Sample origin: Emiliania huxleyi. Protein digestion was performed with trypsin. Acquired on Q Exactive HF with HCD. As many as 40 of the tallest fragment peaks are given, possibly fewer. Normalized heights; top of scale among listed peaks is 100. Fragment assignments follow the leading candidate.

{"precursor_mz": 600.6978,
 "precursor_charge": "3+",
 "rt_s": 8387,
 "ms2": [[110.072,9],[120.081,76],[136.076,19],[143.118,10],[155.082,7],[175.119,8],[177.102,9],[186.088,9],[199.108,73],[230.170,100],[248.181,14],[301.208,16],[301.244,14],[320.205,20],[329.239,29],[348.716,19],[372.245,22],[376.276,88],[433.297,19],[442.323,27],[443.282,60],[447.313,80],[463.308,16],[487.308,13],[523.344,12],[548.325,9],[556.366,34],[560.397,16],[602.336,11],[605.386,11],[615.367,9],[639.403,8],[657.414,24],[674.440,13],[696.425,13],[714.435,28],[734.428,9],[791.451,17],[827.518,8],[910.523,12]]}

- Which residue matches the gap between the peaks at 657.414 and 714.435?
  Observed difference: 57.021. Matching residue: glycine (G). Residue mass: 57.021.

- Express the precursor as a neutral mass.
  From (m/z − 1.00728) × 3 we get 1799.072 Da.

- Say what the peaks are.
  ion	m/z
y1 +K(+229.16)	376.276
y2 +A	447.313
y3 +L	560.397
y4 +N	674.440
b1 +(+229.16)-A	301.208
b2 +A	372.245
b3 +A	443.282
b4 +L	556.366
b5 +T	657.414
b6 +G	714.435
b7 +L	827.518
b5-18	639.403
b6-18	696.425
internal NA	186.088
tag ion	230.170

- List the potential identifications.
  (+229.16)-AAALTGLNNANLAK(+229.16)
Confidence: 0.99
Competing matches: none found

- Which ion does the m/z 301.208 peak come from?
  m/z 301.208 = b1; the first residue (A), charge 1+.

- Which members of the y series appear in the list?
  y1, y2, y3 and y4.

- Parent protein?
  Uncharacterized protein (EMIHUDRAFT_435359, R1CPK2), residues 81 to 94.